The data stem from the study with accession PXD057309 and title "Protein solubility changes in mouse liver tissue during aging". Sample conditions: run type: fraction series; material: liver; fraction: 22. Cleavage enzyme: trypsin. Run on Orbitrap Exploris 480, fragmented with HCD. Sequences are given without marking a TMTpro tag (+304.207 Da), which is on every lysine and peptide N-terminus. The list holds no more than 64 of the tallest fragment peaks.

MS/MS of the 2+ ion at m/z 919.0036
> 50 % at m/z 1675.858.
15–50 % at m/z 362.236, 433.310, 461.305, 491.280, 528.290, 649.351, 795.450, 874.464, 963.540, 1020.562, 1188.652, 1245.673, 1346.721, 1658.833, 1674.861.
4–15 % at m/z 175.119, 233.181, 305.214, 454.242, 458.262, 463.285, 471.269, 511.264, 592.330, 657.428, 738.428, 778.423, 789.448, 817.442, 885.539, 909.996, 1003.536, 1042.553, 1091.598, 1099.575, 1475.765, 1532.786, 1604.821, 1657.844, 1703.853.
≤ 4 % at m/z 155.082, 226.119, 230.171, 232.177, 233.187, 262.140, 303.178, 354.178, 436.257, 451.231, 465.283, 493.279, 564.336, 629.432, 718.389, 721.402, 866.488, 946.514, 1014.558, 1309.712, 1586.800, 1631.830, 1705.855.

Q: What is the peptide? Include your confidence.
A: GETGPAGPAGPIGPAGAR
Estimated probability: 0.99

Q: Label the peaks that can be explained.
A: 155.082 is int GP; 175.119 is y1; 226.119 is int GPA; 303.178 is y3; 305.214 is cleaved tag; 362.236 is b1; 436.257 is int PAGPI; 451.231 is int PAGPAG; 454.242 is y5-17; 463.285 is a2; 471.269 is y5; 491.280 is b2; 493.279 is int PAGPIG; 511.264 is y6-17; 528.290 is y6; 564.336 is a3; 592.330 is b3; 649.351 is b4; 721.402 is y8-17; 738.428 is y8; 778.423 is y9-17; 789.448 is a6; 795.450 is y9; 817.442 is b6; 866.488 is y10; 874.464 is b7; 909.996 is precursor-18^2+; 946.514 is y11-17; 963.540 is y11; 1003.536 is y12-17; 1014.558 is a9; 1020.562 is y12; 1042.553 is b9; 1091.598 is y13; 1099.575 is b10; 1188.652 is y14; 1245.673 is y15; 1309.712 is b12; 1346.721 is y16; 1475.765 is y17

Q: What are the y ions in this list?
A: y1, y3, y5, y6, y8, y9, y10, y11, y12, y13, y14, y15, y16 and y17.

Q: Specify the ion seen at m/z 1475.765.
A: m/z 1475.765 is labelled y17, which refers to the last 17 residues (ETGPAGPAGPIGPAGAR), charge 1+.

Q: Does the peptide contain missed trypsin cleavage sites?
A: Missed cleavages: none.